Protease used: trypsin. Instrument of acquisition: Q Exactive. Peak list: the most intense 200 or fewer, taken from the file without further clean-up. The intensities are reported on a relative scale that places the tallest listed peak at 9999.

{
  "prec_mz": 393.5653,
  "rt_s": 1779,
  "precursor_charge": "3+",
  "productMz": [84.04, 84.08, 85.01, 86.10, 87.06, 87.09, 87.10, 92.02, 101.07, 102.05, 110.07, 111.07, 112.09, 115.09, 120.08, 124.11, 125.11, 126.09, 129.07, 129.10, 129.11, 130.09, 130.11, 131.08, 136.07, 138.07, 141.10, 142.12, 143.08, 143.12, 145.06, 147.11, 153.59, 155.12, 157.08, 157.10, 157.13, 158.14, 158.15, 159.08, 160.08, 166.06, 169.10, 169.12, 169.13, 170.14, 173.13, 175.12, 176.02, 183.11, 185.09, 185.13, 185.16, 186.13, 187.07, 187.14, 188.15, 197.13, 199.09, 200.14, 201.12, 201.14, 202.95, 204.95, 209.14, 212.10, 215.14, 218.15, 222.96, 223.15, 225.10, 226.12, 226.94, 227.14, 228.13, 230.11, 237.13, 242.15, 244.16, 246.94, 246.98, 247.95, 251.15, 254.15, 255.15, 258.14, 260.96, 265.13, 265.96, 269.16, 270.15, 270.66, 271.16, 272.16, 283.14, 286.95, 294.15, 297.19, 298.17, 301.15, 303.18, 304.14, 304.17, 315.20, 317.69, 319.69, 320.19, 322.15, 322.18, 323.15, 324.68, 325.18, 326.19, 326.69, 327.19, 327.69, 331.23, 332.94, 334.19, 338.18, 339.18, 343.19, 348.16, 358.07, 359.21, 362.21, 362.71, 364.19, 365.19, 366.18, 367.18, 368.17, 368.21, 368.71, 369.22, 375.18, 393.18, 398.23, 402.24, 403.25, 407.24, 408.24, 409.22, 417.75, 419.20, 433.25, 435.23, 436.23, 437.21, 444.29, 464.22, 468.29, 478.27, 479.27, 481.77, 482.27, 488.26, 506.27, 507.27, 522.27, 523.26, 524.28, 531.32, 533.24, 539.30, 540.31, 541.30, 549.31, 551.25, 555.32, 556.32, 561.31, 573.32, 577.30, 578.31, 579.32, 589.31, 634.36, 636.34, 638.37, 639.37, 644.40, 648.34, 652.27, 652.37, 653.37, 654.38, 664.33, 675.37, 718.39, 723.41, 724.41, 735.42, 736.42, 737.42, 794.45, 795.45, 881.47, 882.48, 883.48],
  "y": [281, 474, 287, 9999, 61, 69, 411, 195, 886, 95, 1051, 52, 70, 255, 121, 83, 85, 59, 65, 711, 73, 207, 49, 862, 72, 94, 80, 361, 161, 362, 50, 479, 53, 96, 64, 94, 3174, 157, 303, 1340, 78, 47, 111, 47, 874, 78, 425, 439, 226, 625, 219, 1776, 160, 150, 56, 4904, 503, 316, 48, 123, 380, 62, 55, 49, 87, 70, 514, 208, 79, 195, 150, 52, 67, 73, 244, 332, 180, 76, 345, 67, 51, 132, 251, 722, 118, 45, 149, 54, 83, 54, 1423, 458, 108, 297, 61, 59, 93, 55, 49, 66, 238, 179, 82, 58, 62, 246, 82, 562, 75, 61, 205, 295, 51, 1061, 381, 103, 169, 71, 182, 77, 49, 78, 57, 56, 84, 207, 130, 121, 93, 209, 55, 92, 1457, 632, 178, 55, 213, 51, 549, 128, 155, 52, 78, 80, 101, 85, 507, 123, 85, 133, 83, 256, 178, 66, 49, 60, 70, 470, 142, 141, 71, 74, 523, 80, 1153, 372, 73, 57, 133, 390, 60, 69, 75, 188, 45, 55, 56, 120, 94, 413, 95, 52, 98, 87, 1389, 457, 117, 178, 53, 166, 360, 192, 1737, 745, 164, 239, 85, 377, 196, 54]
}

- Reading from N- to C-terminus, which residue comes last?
  Lysine (K)

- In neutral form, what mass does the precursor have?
  1177.674 Da, the result of (m/z minus 1.00728) times 3.

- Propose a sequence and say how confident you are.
  LALSAAPSHIAK (prob. 0.99)

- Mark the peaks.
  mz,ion
147.11,y1
218.15,y2
331.23,y3
468.29,y4
555.32,y5
652.37,y6
326.69,y6++
723.41,y7
362.21,y7++
794.45,y8
881.47,y9
185.13,b2
129.10,y1-H2O
130.09,y1-NH3
200.14,y2-H2O
201.12,y2-NH3
269.16,y5-H2O++
634.36,y6-H2O
317.69,y6-H2O++
157.13,a2
115.09,int AA-CO
131.08,int SA-CO
141.10,int AP-CO
143.08,int AA
157.10,int PS-CO
159.08,int SA
169.10,int AP
185.09,int PS
212.10,int SAA-H2O
223.15,int HI-CO
225.10,int SH
230.11,int SAA
251.15,int HI
254.15,int ALS-H2O
272.16,int ALS
304.14,int PSH-H2O
322.15,int PSH
322.18,int HIA
338.18,int SHI
343.19,int ALSA
393.18,int APSH
409.22,int SHIA
435.23,int PSHI
506.27,int PSHIA
84.08,imm K-NH3
86.10,imm L/I
110.07,imm H
87.10,imm L/I 13C
111.07,imm H 13C
130.11,y1-H2O 13C
158.14,a2 13C
160.08,int SA 13C
186.13,b2 13C
255.15,int ALS-H2O 13C
323.15,int PSH 13C
327.19,y6++ 13C
327.69,y6++ 13C2
362.71,y7++ 13C
436.23,int PSHI 13C
507.27,int PSHIA 13C
556.32,y5 13C
653.37,y6 13C
654.38,y6 13C2
724.41,y7 13C
795.45,y8 13C
882.48,y9 13C

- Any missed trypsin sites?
  No missed sites.

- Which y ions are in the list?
  y1, y2, y3, y4, y5, y6, y7, y8 and y9.